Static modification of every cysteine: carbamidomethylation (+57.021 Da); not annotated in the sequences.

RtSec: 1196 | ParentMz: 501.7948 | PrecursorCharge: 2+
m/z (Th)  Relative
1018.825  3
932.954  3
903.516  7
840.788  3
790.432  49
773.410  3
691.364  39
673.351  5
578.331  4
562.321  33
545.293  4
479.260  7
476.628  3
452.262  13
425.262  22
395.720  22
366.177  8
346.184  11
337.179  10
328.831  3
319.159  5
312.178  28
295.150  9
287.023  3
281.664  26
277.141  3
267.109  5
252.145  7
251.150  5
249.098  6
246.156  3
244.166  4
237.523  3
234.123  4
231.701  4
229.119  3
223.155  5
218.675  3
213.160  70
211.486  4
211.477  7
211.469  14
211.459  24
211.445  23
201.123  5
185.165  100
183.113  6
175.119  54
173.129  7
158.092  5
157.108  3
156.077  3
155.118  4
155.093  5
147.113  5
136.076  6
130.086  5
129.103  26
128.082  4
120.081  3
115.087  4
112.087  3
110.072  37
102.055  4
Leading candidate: VLVEHIHR (confidence 0.99)
Formula: C45H75N15O11 | Matched intensity: 75% | Residues the ladder does not order: none
Annotation: 175.119 y1, 312.178 y2, 425.262 y3, 562.321 y4, 281.664 y4²⁺, 691.364 y5, 346.184 y5²⁺, 790.432 y6, 395.720 y6²⁺, 903.516 y7, 452.262 y7²⁺, 213.160 b2, 578.331 b5, 157.108 y1-H2O, 158.092 y1-NH3, 295.150 y2-NH3, 545.293 y4-NH3, 673.351 y5-H2O, 337.179 y5-H2O²⁺, 773.410 y6-NH3, 185.165 a2, 201.123 internal-VE-CO, 223.155 internal-HI-CO, 229.119 internal-VE, 249.098 internal-EH-H2O, 251.150 internal-HI, 267.109 internal-EH, 366.177 internal-VEH, 479.260 internal-LVEH, 102.055 E immonium, 110.072 H immonium, 112.087 R-NH3 immonium

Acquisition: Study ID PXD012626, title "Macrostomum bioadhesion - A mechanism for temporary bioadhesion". The biological material was derived from Macrostomum lignano. Conditions of this sample: strain: DV1. Proteins were subjected to digestion with trypsin. How were the spectra acquired? On Q Exactive, using HCD.